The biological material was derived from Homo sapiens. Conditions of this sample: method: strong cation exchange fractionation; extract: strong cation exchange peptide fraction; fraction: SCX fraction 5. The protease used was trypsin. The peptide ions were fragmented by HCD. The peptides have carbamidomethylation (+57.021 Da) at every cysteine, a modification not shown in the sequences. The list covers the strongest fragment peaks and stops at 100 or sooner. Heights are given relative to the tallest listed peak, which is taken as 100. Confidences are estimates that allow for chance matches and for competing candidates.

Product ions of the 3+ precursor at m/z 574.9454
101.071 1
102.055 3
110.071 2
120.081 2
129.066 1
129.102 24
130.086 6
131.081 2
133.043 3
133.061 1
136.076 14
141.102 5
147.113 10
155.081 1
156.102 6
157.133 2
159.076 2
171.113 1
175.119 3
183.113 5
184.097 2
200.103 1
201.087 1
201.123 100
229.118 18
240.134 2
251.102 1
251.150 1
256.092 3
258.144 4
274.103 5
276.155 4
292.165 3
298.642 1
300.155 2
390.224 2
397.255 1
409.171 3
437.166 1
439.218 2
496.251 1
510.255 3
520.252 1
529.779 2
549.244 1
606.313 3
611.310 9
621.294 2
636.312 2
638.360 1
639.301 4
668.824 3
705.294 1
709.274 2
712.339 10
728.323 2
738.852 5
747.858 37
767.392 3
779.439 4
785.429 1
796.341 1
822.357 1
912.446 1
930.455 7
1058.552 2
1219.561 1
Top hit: DIASDYKYKEAYEK (medium); else N[+0.9840]IASDYKYKEAYEK (very low)
The fragments do not clearly separate these candidates.
Peak annotations under the best match: a2 (201.12); y12^2 (747.86); y1-H2O (129.10); b2 (229.12); Y immonium (136.08); y11^2 (712.34); y1 (147.11); y9^2 (611.31); y7 (930.46); y1-NH3 (130.09); int(ASD) (274.10); y12-H2O^2 (738.85); y2-H2O (258.14); y2 (276.16); y5 (639.30); y10^2 (668.82); int(YK) (292.17); E immonium (102.06); y4 (510.26); int(ASD-H2O) (256.09); y6 (767.39); y3 (439.22); y8 (1058.55); y8^2 (529.78); int(AS) (159.08); b3 (300.16); int(AS-CO) (131.08); int(ASDY) (437.17); y7-H2O (912.45); int(EA) (201.09)